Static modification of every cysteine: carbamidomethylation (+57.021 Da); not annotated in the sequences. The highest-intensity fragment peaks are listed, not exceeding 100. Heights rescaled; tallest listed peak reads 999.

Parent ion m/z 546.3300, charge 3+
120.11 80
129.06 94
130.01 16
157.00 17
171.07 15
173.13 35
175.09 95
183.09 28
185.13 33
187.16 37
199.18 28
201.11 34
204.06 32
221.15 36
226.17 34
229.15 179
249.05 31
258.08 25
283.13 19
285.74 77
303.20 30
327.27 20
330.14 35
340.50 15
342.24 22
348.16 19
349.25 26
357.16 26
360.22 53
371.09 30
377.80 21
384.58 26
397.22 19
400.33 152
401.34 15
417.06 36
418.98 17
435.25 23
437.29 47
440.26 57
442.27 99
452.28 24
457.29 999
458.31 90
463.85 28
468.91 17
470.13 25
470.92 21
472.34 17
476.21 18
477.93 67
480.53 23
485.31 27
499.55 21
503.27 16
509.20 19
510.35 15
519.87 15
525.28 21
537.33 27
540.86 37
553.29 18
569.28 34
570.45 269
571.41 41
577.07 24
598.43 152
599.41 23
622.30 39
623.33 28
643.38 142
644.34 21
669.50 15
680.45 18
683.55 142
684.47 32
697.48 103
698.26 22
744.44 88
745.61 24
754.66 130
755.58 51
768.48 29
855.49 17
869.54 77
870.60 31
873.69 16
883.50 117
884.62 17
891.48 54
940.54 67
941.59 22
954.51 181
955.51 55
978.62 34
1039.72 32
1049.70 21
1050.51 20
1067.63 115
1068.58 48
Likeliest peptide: KPTGTLVADALLPGKR (firm)
Mods: none
Elemental formula: C73H129N21O21
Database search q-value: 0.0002
Observed mass: 1635.968 Da
Residues the ladder does not order: K1-P2, T3-T5
Peak assignments: 175.09 -> y1; 303.20 -> y2; 360.22 -> y3; 457.29 -> y4; 229.15 -> y4^2+; 570.45 -> y5; 683.55 -> y6; 754.66 -> y7; 869.54 -> y8; 435.25 -> y8^2+; 940.54 -> y9; 1039.72 -> y10; 577.07 -> y11^2+; 226.17 -> b2; 485.31 -> b5; 598.43 -> b6; 697.48 -> b7; 768.48 -> b8; 883.50 -> b9; 442.27 -> b9^2+; 954.51 -> b10; 477.93 -> b10^2+; 1067.63 -> b11; 440.26 -> y4-NH3; 458.31 -> y4 isotope; 571.41 -> y5 isotope; 599.41 -> b6 isotope; 684.47 -> y6 isotope; 755.58 -> y7 isotope; 870.60 -> y8 isotope; 884.62 -> b9 isotope; 941.59 -> y9 isotope; 955.51 -> b10 isotope; 1068.58 -> b11 isotope

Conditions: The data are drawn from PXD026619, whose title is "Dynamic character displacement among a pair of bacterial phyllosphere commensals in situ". Species listed for the study: Rhizobium sp. Leaf68 and Sphingomonas sp. Leaf257. The protease used was trypsin. The peptide ions were fragmented by HCD; the mass spectrometer was Orbitrap Fusion. MS2 resolution: low (0.5 m/z tolerance).